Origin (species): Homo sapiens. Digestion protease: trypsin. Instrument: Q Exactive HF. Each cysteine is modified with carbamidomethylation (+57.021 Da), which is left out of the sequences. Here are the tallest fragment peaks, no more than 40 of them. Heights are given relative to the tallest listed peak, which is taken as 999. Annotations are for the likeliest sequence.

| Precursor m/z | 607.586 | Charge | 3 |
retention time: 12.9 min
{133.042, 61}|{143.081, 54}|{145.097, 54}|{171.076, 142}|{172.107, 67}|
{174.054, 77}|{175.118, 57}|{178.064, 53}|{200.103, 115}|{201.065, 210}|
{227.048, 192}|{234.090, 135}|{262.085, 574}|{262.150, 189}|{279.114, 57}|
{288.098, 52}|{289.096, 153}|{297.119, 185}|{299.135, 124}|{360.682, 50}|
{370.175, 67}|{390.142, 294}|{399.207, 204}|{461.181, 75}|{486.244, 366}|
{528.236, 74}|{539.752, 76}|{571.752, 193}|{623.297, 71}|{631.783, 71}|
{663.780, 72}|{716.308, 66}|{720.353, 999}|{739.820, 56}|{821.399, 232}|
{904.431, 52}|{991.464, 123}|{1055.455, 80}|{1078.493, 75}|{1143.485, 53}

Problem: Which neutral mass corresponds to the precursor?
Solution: Computed: 1819.736 Da. Method: (m/z − 1.00728) × 3.

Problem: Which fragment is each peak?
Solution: [(133.04, "C(cam) immonium"), (172.11, "internal QA-28"), (175.12, "y1"), (200.10, "internal QA"), (234.09, "a2"), (262.09, "b2"), (262.15, "y2"), (289.10, "internal CQ"), (360.68, "y6^2"), (390.14, "b3"), (399.21, "y3"), (461.18, "b4"), (486.24, "y4"), (528.24, "y9^2"), (539.75, "y10-64^2"), (571.75, "y10^2"), (623.30, "y5"), (716.31, "y12^2"), (720.35, "y6"), (821.40, "y7"), (904.43, "y8-64"), (991.46, "y9-64"), (1055.46, "y9"), (1078.49, "y10-64")]

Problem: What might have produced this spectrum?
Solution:
1. TCQAW(diox)SSM(ox)TPHSHSR (probable, 90%)